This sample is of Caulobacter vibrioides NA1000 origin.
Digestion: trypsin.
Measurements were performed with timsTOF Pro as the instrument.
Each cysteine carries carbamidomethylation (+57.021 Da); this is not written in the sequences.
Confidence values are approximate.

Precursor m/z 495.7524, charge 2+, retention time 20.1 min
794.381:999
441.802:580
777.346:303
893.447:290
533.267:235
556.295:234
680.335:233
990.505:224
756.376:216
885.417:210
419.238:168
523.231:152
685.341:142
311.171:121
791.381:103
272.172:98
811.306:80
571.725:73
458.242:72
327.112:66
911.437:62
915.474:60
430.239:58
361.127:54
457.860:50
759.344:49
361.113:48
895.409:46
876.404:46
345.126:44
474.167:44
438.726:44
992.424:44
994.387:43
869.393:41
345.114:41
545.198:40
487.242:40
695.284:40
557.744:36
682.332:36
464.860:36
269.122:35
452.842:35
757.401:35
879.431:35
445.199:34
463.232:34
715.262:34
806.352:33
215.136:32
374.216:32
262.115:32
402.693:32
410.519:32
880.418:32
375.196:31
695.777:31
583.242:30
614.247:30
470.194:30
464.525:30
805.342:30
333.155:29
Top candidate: PVNFASAER (confidence 99%)
Molecular formula: C43H67N13O14
Error: -2.8 ppm
Intensity explained: 41%
Protein match: TonB-dependent outer membrane receptor (CCNA_02106, A0A0H3C874)
Protein positions: 676-684
Order taken from the database: A5-S6, A7-R9
Ions assigned: 311.171 -> b3; 333.155 -> int(NFA); 375.196 -> y3; 445.199 -> y4-NH3; 458.242 -> b4; 487.242 -> precursor-NH3^2; 533.267 -> y5; 680.335 -> y6; 777.346 -> y7-NH3; 794.381 -> y7; 893.447 -> y8; 990.505 -> precursor